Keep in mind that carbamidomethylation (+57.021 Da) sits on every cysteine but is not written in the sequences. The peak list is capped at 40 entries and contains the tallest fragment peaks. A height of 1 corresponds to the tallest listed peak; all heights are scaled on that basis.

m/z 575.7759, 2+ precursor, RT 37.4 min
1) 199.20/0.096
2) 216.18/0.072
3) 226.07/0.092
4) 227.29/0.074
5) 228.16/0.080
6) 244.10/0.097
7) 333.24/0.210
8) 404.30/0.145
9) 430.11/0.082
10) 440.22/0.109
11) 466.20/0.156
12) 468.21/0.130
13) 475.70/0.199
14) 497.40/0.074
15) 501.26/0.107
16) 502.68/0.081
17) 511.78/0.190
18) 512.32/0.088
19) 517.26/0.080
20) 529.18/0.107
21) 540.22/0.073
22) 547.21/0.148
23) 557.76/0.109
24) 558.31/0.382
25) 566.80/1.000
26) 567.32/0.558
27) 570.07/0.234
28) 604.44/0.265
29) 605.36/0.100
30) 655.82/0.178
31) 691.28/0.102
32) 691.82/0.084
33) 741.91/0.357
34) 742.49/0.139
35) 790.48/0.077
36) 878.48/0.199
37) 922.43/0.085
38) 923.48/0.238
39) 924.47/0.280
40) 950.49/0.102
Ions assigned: y3 (333.24); y4 (404.30); y5 (517.26); y6 (604.44); y8 (790.48); y9 (950.49); y9^2 (475.70); y10^2 (540.22); b5 (547.21); b4-H2O (430.11); b5-H2O (529.18); parent-H2O^2 (566.80); y6 iso1 (605.36)
Top hit: AECSVSLAGTR - 0.99
Modified residues: only the fixed ones
Formula: C45H79N15O18S
Bonds covered: 7 of 10
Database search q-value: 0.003
Protein match: Intron-binding protein aquarius (AB1Y20_013823, A0AB34IEC0)
Neutral mass: 1149.537 Da

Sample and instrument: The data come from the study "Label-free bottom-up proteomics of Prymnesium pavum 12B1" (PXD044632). Sample source (organism): Prymnesium parvum. Recorded for this sample: strain: 12B1; material: lyophilized cell pellet; extract: tryptic peptides (urea/SDS lysate). Protease: trypsin. Instrument = Orbitrap Fusion; fragmentation = CID. Fragment tolerance: 0.5 m/z.